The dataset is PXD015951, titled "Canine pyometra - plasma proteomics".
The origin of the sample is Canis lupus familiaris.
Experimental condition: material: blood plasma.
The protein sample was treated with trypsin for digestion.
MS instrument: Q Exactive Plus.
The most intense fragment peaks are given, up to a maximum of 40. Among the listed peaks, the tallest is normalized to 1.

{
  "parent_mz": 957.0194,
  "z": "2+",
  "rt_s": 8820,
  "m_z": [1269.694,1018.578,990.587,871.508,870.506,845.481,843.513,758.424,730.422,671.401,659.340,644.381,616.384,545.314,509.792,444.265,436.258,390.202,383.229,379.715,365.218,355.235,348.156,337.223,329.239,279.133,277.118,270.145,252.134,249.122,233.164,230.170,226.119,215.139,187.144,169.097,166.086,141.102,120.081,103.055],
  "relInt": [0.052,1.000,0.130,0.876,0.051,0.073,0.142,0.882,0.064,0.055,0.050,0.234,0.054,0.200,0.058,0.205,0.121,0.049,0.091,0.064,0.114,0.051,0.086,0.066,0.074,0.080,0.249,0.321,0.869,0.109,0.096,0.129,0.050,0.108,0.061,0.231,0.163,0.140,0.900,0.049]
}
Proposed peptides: {"(tmt)-VDTVNLFPATLFEAF": "99%"}
PTMs: a TMT 6/10/11-plex tag on the N-terminus | Theoretical neutral mass: 1912.0185 Da | Explained intensity: 88% | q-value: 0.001 | Observed mass: 1912.024 Da | Cleavage: one end was not made by the enzyme | Residues whose order the peaks leave open: P8-A14
Marked peaks:
- y1 +F, 166.086
- b1 +(tmt)-V, 329.239
- b2 +D, 444.265
- b3 +T, 545.314
- b4 +V, 644.381
- b5 +N, 758.424
- b6 +L, 871.508
- b7 +F, 1018.578
- y3-H2O, 348.156
- b10-H2O, 1269.694
- a4, 616.384
- a6, 843.513
- a7, 990.587
- internal PA-CO, 141.102
- internal PA, 169.097
- internal TL-CO, 187.144
- internal TL, 215.139
- internal FE-CO, 249.122
- internal PAT-H2O, 252.134
- internal PAT, 270.145
- internal FE, 277.118
- internal PATL, 383.229
- internal LFE, 390.202
- internal PATLFE, 659.340
- imm(F), 120.081
- whole tag, 230.170